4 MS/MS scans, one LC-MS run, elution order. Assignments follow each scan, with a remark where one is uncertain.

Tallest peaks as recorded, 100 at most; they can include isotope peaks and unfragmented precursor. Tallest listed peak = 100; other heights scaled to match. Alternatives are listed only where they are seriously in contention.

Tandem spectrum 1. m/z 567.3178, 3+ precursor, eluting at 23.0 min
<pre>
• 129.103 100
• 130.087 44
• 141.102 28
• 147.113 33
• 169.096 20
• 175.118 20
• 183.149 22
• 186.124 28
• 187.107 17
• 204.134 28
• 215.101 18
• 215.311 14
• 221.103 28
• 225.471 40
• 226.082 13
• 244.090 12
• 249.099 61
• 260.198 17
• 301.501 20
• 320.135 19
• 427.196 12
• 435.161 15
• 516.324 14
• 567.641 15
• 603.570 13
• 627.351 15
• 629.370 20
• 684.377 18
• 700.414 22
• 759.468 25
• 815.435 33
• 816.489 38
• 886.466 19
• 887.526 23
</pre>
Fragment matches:
| m/z | ion |
|---|---|
| 147.11 | y1 +K |
| 260.20 | y2 +I |
| 759.47 | y6 |
| 816.49 | y7 +G |
| 887.53 | y8 +A |
| 684.38 | b6 |
| 129.10 | y1-18 |
| 130.09 | y1-17 |
Top candidate: KVDVQNEAGTK[Carbamidomethyl]NVIK
Match confidence: very low

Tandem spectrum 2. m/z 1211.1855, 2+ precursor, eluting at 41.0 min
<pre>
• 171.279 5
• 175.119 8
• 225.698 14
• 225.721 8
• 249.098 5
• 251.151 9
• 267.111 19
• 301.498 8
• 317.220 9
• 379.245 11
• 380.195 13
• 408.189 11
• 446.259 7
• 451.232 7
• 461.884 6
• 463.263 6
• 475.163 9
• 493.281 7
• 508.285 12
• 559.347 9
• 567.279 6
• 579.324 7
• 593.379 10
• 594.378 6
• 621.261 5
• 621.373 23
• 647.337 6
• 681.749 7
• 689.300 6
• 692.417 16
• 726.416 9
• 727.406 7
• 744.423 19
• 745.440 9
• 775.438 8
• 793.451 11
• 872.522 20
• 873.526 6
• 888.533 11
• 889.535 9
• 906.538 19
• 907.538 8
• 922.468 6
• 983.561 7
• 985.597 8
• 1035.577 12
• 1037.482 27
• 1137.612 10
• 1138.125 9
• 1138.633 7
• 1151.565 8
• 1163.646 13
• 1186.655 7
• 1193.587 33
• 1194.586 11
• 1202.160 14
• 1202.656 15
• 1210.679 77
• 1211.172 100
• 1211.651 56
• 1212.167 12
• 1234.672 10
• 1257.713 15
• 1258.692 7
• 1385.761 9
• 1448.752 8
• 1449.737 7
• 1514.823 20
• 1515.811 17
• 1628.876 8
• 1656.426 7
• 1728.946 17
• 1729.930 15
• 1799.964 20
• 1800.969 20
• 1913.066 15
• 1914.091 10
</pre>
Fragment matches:
| m/z | ion |
|---|---|
| 317.22 | y3 +AVK |
| 446.26 | y4 +E |
| 559.35 | y5 +L |
| 744.42 | y7 +GQ |
| 872.52 | y8 +K |
| 985.60 | y9 +I |
| 1186.66 | y11 +NS |
| 1257.71 | y12 +A |
| 1385.76 | y13 +Q |
| 1514.82 | y14 +E |
| 1728.95 | y16 +TI |
| 1799.96 | y17 +A |
| 1913.07 | y18 +I |
| 379.25 | b3 +KIH |
| 508.29 | b4 +E |
| 621.37 | b5 +I |
| 692.42 | b6 +A |
| 793.45 | b7 +T |
| 906.54 | b8 +I |
| 1035.58 | b9 +E |
| 1163.65 | b10 +Q |
| 1234.67 | b11 +A |
| 1137.61 | b21^2 |
| 726.42 | y7-18 |
| 727.41 | y7-17 |
| 775.44 | b7-18 |
| 888.53 | b8-18 |
| 593.38 | a5 |
| 1202.16 | precursor-17^2 |
| 1210.68 | precursor^2 |
| 249.10 | HE-18 internal |
| 251.15 | IH internal |
| 267.11 | HE internal |
| 451.23 | HEIA internal |
| 594.38 | a5 13C |
| 873.53 | y8 13C |
| 889.54 | b8-18 13C |
| 907.54 | b8 13C |
| 1202.66 | precursor-17^2 13C |
| 1211.17 | precursor^2 13C |
| 1800.97 | y17 13C |
Top candidate: KIHEIATIEQANSIKGQLEAVK picked at isotope +1
Match confidence: high
Molecular formula: C106H182N30O34; Calculated monoisotopic mass: 2419.3435 Da; Bond coverage: 16 of 21

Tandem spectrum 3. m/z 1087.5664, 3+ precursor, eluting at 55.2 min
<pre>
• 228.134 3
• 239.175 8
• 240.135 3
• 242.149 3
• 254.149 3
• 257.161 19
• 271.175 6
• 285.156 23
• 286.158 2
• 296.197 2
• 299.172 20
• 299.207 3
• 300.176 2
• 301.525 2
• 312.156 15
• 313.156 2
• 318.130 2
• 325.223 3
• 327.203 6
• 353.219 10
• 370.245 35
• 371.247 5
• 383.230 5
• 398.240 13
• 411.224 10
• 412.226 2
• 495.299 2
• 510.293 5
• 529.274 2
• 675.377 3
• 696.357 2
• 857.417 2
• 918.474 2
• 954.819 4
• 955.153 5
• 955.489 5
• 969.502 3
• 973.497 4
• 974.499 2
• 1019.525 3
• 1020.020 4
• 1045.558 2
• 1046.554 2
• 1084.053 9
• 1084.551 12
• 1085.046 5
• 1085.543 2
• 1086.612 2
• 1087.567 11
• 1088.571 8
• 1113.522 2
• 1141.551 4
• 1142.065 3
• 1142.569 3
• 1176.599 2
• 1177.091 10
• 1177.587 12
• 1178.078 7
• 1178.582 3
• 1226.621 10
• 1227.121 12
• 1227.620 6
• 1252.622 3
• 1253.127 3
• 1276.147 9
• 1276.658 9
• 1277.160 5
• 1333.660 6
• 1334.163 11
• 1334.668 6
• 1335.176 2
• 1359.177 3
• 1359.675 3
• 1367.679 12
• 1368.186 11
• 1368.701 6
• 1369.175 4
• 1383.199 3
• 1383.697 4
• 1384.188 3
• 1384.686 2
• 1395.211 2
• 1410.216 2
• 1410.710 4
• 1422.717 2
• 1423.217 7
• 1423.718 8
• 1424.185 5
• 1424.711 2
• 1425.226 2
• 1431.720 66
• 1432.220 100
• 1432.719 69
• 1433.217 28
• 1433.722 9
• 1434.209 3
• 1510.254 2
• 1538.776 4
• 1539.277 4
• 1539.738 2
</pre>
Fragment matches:
| m/z | ion |
|---|---|
| 675.38 | y6 |
| 1045.56 | y9 +QLE |
| 918.47 | y16^2 |
| 1019.53 | y18^2 +TT |
| 1084.05 | y19^2 +E |
| 1141.55 | y20^2 +D |
| 1177.09 | y21^2 +A |
| 1226.62 | y22^2 +V |
| 1276.15 | y23^2 +V |
| 1333.66 | y24^2 +D |
| 1383.20 | y25^2 +V |
| 1431.72 | y26^2 +P |
| 242.15 | b3 +LAG |
| 299.17 | b4 +G |
| 398.24 | b5 +V |
| 495.30 | b6 +P |
| 1422.72 | y26-18^2 |
| 1423.22 | y26-17^2 |
| 271.18 | a4 |
| 370.25 | a5 |
| 254.15 | GVP internal |
| 285.16 | AGGV internal |
| 296.20 | VPV internal |
| 312.16 | PVD internal |
| 353.22 | GVPV internal |
| 411.22 | VPVD internal |
| 510.29 | PVDVV internal |
| 286.16 | AGGV internal 13C |
| 300.18 | b4 13C |
| 371.25 | a5 13C |
| 412.23 | VPVD internal 13C |
| 1020.02 | y18^2 13C |
| 1046.55 | y9 13C |
| 1084.55 | y19^2 13C |
| 1085.05 | y19^2 13C2 |
| 1085.54 | y19^2 13C3 |
| 1177.59 | y21^2 13C |
| 1227.12 | y22^2 13C |
| 1227.62 | y22^2 13C2 |
| 1276.66 | y23^2 13C |
| 1277.16 | y23^2 13C2 |
| 1334.16 | y24^2 13C |
| 1334.67 | y24^2 13C2 |
| 1335.18 | y24^2 13C3 |
| 1383.70 | y25^2 13C |
| 1384.19 | y25^2 13C2 |
| 1384.69 | y25^2 13C3 |
| 1423.72 | y26-17^2 13C |
| 1432.22 | y26^2 13C |
| 1432.72 | y26^2 13C2 |
| 1433.22 | y26^2 13C3 |
Top candidate: LAGGVPVDVVADETTGYRVSVEQLEAARTEK picked at isotope +1
Match confidence: high
Molecular formula: C140H231N39O50; Calculated monoisotopic mass: 3258.6732 Da; Bond coverage: 14 of 30

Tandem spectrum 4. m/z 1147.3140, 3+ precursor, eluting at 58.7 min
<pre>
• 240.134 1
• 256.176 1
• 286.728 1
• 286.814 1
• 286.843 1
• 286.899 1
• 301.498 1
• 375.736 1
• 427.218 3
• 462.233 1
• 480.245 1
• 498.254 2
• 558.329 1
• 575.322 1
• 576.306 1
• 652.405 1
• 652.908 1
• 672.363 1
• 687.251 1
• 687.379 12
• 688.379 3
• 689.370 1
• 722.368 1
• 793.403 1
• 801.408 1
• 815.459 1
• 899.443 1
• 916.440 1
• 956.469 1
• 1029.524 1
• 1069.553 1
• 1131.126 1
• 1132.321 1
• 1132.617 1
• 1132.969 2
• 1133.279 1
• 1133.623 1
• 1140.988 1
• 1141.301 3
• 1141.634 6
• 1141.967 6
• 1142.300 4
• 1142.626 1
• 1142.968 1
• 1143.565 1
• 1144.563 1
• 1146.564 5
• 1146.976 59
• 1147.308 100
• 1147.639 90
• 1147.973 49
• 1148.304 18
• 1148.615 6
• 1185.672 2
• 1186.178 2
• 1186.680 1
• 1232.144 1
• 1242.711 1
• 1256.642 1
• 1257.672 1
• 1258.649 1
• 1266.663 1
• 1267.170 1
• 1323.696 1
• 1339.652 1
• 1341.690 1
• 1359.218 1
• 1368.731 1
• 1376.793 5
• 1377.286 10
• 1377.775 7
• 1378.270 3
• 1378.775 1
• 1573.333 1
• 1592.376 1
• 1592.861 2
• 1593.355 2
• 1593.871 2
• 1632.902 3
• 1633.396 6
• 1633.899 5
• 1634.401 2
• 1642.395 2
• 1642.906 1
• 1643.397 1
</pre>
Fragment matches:
| m/z | ion |
|---|---|
| 687.38 | y7 |
| 899.44 | y9 +PD |
| 956.47 | y10 +G |
| 1069.55 | y11 +L |
| 1368.73 | y14 +GIE |
| 1592.38 | y35^2 |
| 256.18 | b2 +RV |
| 375.74 | b8^2 |
| 652.41 | b14^2 |
| 1185.67 | b26^2 |
| 1376.79 | b30^2 |
| 1632.90 | b36^2 |
| 1633.40 | y36-17^2 |
| 1140.99 | precursor-18^3 |
| 1141.30 | precursor-17^3 |
| 1146.98 | precursor^3 |
| 652.91 | b14^2 13C |
| 688.38 | y7 13C |
| 1141.63 | precursor-17^3 13C |
| 1141.97 | precursor-17^3 13C2 |
| 1142.30 | precursor-17^3 13C3 |
| 1147.31 | precursor^3 13C |
| 1147.64 | precursor^3 13C2 |
| 1147.97 | precursor^3 13C3 |
| 1186.18 | b26^2 13C |
| 1186.68 | b26^2 13C2 |
| 1377.29 | b30^2 13C |
| 1633.90 | y36-17^2 13C |
| 1634.40 | y36-17^2 13C2 |
Top candidate: RVPAGAVVVGIGARPATGLLAGSGIELGPDGAVVADR picked at isotope +1
Match confidence: fairly high
Molecular formula: C150H256N46O46; Calculated monoisotopic mass: 3437.9107 Da; Bond coverage: 9 of 36

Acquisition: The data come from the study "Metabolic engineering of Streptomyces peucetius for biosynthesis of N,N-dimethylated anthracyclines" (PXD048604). Source species: Streptomyces peucetius subsp. caesius. Digestion: trypsin. Peptides were fragmented with HCD and the spectra were recorded on Q Exactive HF.